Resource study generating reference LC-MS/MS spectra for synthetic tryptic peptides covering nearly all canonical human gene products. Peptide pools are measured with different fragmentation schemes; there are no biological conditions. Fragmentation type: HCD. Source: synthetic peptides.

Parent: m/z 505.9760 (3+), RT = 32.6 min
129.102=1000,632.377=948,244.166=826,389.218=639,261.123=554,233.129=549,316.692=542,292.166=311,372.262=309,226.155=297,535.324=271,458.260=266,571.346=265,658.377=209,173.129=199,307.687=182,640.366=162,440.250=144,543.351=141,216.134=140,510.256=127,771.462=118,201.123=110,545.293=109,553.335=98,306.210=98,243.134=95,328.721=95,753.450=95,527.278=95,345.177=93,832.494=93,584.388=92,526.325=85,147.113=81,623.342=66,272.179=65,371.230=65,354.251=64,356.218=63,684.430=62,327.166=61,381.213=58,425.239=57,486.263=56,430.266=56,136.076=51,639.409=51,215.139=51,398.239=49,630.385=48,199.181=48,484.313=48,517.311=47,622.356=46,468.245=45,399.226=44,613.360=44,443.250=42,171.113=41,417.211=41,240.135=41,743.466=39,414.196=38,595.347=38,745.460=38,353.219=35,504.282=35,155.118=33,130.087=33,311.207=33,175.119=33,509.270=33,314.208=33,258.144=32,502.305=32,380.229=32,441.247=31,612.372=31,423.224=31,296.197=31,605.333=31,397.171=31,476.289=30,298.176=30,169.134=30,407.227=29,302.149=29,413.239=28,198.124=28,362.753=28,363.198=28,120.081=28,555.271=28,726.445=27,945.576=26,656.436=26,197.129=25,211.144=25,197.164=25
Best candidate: ISKELISLPYKPK
Conf.: 99%
Chemical formula: C72H122N16O19
Calculated monoisotopic mass: 1514.9072 Da
Precursor error: -0.7 ppm
Fragment ions:
y1-H2O	129.102
y1-NH3	130.087
Imm-Y	136.076
y1	147.113
a2	173.129
b2	201.123
y2-H2O	226.155
y2	244.166
int LIS-H2O	296.197
int SLP	298.176
b3-H2O	311.207
int LIS	314.208
y5^2	316.692
int SKE-H2O	327.166
int SKE	345.177
int KEL-H2O	353.219
y3-H2O	354.251
int ELI	356.218
int KEL	371.230
y3	372.262
int PYK	389.218
a4	430.266
b4-H2O	440.250
int ELIS	443.250
b4	458.260
int KELI	484.313
int LPYK	502.305
y4-H2O	517.311
y4	535.324
a5	543.351
b5-H2O	553.335
b5	571.346
y5	632.377
a6	656.436
b6	684.430
a7	743.466
y6	745.460
b7-H2O	753.450
b7	771.462
y7	832.494
y8	945.576